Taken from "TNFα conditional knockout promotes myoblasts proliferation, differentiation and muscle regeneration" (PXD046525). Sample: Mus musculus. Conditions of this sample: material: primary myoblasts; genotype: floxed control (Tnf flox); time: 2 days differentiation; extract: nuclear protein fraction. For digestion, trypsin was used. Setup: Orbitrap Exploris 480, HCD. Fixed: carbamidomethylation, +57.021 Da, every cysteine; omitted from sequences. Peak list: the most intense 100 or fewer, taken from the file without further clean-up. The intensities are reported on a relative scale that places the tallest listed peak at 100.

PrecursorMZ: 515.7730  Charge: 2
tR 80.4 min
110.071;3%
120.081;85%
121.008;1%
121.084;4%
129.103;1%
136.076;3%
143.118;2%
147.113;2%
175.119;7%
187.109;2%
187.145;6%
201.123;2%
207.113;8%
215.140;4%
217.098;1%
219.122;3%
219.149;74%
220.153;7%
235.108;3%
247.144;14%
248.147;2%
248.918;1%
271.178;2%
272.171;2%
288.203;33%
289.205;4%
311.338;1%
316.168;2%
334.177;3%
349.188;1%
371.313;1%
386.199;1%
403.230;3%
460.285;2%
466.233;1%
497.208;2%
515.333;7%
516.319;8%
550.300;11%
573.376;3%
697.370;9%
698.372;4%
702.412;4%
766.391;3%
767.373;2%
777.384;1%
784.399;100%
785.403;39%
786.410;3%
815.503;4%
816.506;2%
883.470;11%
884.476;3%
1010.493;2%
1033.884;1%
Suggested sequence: FVSFFDLR
Reliability: high
PTMs: none
Theoretical neutral mass: 1029.5284 Da
Error: +3.0 ppm
Share of listed intensity explained: 86%
Bonds covered: 7 of 7
Protein match: Eukaryotic translation initiation factor 3 subunit I (Eif3i, Q9QZD9)
Taxon: Mus musculus
Termini: one end was not made by the enzyme
Stretches of unproven order: none
Peak labels: 120.08: immonium F, 121.08: immonium F iso1, 175.12: y1, 187.11: VS internal, 207.11: SF-28 internal, 217.10: SF-18 internal, 219.15: a2, 220.15: a2 iso1, 235.11: SF internal, 247.14: b2, 248.15: b2 iso1, 271.18: y2-17, 288.20: y2, 289.21: y2 iso1, 316.17: b3-18, 334.18: b3, 349.19: y5^2+, 403.23: y3, 550.30: y4, 697.37: y5, 698.37: y5 iso1, 766.39: y6-18, 767.37: y6-17, 784.40: y6, 785.40: y6 iso1, 786.41: y6 iso2, 883.47: y7, 884.48: y7 iso1